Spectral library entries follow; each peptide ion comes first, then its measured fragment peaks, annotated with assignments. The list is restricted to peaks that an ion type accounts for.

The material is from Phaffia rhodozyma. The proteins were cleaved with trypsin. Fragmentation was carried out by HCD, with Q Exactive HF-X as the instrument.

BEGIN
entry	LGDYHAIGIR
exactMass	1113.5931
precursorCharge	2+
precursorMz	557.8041
m/e	Relative intensity %	assignment
110.071	88	Imm-H
136.076	25	Imm-Y
143.118	6	a2
171.112	11	b2
175.119	35	y1
209.103	12	int HA
286.139	42	b3
301.129	15	int YH
333.706	59	y6^2
345.224	33	y3
415.237	35	y7^2
458.308	36	y4
472.751	13	y8^2
492.256	6	y9-18^2
501.262	42	y9^2
529.346	100	y5
586.259	12	b5
657.300	19	b6
666.404	57	y6
770.382	6	b7
829.469	17	y7
944.493	8	y8
1001.516	20	y9
END
Estimated confidence: 0.99

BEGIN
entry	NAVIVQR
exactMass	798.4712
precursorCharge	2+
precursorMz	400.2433
m/e	Relative intensity %	assignment
158.092	79	a2
175.119	77	y1
186.087	36	b2
285.155	25	b3
286.151	15	y2-17
303.177	18	y2
402.245	36	y3
515.329	100	y4
614.399	62	y5
END
Estimated confidence: 0.99

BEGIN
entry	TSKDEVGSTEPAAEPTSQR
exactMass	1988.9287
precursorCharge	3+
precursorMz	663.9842
m/e	Relative intensity %	assignment
141.102	12	int PA-28
161.092	5	a2
169.097	21	int PA
171.076	3	b2-18
175.119	7	y1
189.087	4	b2
201.087	5	int AE
213.087	3	int TE-18
231.098	3	int TE
240.134	15	int PAA
272.123	3	b5-18^2
294.658	14	y5^2
331.161	8	int SKD
345.177	3	int VGST
359.173	5	b7^2
369.176	19	int EPAA
390.208	4	y3
432.209	4	b4
444.209	6	b9-18^2
478.743	55	y9^2
491.257	6	y4
561.252	6	b5
571.281	4	y5-17
588.310	100	y5
660.320	12	b6
699.337	4	b7-18
786.360	5	b8-18
788.391	38	y7
804.372	3	b8
859.427	20	y8
887.408	5	b9-18
905.424	6	b9
956.479	71	y9
1016.455	7	b10-18
1034.464	14	b10
END
Estimated confidence: 0.99

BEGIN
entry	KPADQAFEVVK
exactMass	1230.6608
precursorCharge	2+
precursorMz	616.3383
m/e	Relative intensity %	assignment
120.081	19	Imm-F
129.102	100	y1-18
130.086	39	y1-17
147.113	74	y1
226.154	20	b2
246.181	45	y2
412.183	19	int PADQ
552.289	64	y10^2
607.332	39	precursor-18^2
607.827	41	precursor-17^2
887.425	47	b8
935.484	23	y8
986.494	42	b9
1006.522	44	y9
1085.557	25	b10
1103.569	52	y10
END
Estimated confidence: 0.99

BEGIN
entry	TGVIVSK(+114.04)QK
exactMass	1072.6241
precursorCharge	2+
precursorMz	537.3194
m/e	Relative intensity %	assignment
129.102	12	y1-18
131.082	7	a2
147.113	8	y1
159.076	36	b2
230.150	6	a3
257.160	10	y2-18
258.145	100	b3
275.171	16	y2
343.234	7	a4
371.228	15	b4
517.309	15	y3
604.341	75	y4
685.401	5	y5-18
703.409	98	y5
816.494	84	y6
915.563	6	y7
END
Estimated confidence: 0.99